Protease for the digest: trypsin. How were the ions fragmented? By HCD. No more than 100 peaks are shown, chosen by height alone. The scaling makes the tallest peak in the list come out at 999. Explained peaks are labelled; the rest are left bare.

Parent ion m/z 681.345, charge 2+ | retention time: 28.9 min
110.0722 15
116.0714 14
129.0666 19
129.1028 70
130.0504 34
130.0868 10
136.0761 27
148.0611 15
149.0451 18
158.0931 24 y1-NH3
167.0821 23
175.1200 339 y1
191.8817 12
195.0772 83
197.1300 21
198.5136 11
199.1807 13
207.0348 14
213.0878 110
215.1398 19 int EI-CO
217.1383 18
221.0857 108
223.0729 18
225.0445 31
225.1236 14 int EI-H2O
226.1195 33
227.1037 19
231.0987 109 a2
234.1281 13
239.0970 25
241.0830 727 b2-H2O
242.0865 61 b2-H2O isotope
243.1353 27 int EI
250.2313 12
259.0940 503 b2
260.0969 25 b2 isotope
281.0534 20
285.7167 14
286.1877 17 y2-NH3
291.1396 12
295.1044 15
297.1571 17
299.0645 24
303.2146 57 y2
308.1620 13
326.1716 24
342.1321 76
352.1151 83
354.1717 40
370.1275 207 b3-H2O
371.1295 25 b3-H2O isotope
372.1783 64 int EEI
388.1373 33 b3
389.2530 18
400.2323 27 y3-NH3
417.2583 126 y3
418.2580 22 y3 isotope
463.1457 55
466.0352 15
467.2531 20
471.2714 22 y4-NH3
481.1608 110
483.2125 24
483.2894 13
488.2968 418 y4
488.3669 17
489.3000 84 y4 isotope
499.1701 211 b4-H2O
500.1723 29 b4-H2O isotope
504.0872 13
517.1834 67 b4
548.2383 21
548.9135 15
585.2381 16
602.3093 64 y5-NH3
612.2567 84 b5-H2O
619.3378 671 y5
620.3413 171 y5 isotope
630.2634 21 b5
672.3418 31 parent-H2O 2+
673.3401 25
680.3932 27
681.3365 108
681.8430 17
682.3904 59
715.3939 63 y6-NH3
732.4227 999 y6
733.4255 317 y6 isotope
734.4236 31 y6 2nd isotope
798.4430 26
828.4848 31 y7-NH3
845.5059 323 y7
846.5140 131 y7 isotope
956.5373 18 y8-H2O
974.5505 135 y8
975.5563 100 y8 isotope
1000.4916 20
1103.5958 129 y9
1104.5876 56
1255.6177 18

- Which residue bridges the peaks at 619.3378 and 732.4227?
  The two peaks differ by 113.0849; this matches leucine or isoleucine (L/I), residue mass 113.0841.

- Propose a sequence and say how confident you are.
  EEEEILMANKR
How sure: confident, 99%

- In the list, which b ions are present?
  b2, b3, b4 and b5.

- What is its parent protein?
  Angiomotin (AMOT, Q4VCS5), residues 730 to 740.